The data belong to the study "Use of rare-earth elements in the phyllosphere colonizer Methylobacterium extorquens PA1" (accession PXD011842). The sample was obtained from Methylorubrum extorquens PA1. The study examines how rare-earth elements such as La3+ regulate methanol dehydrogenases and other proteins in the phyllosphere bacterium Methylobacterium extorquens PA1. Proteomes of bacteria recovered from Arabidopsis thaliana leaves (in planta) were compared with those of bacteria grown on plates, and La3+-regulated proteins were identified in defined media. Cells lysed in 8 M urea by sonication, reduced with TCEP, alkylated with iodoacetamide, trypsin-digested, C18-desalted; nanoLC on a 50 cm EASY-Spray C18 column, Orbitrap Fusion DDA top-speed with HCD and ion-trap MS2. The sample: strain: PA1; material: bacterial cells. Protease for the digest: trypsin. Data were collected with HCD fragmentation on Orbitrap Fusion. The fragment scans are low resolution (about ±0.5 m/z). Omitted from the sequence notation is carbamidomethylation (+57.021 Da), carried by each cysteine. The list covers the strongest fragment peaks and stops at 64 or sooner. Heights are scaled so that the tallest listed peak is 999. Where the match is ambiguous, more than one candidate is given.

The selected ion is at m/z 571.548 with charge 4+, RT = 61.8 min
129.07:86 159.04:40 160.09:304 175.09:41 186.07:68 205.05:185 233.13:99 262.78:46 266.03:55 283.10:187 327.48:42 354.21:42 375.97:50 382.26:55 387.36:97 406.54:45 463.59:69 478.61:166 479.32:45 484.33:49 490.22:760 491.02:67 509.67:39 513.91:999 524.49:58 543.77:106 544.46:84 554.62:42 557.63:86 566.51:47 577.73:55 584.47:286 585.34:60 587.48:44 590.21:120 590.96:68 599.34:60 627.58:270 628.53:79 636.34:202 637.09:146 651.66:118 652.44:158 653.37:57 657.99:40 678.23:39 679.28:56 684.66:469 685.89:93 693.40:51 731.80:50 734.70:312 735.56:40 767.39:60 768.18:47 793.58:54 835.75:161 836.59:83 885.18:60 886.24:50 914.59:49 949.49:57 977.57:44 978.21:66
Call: MTPGQVSDPVKTQFGWHVLR, 0.99
Modifications: none
Monoisotopic mass: 2282.1630 Da
Matched intensity: 38%
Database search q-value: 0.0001
Neutral mass: 2282.163 Da
Stretches of unproven order: M1-T2, G4-Q5, S7-D8, P9-V10, K11-Q13, G15-W16, V18-L19
Identified fragments:
129.07 86 ?
159.04 40 imm. W
160.09 304 ?
175.09 41 y1
186.07 68 ?
205.05 185 a2
233.13 99 b2
262.78 46 ?
266.03 55 ?
283.10 187 ?
327.48 42 ?
354.21 42 ?
375.97 50 ?
382.26 55 ?
387.36 97 y3
406.54 45 ?
463.59 69 ?
478.61 166 ?
479.32 45 ?
484.33 49 ?
490.22 760 y12^3+
491.02 67 ?
509.67 39 ?
513.91 999 ?
524.49 58 y4
543.77 106 ?
544.46 84 ?
554.62 42 ?
557.63 86 y14^3+
566.51 47 ?
577.73 55 ?
584.47 286 ?
585.34 60 ?
587.48 44 ?
590.21 120 ?
590.96 68 ?
599.34 60 ?
627.58 270 ?
628.53 79 ?
636.34 202 y10^2+
637.09 146 ?
651.66 118 ?
652.44 158 y17^3+
653.37 57 ?
657.99 40 ?
678.23 39 ?
679.28 56 ?
684.66 469 y18^3+
685.89 93 ?
693.40 51 y5-NH3
731.80 50 ?
734.70 312 y12^2+
735.56 40 ?
767.39 60 y6
768.18 47 ?
793.58 54 ?
835.75 161 y14^2+
836.59 83 ?
885.18 60 y15^2+
886.24 50 ?
914.59 49 y7
949.49 57 ?
977.57 44 y17^2+
978.21 66 ?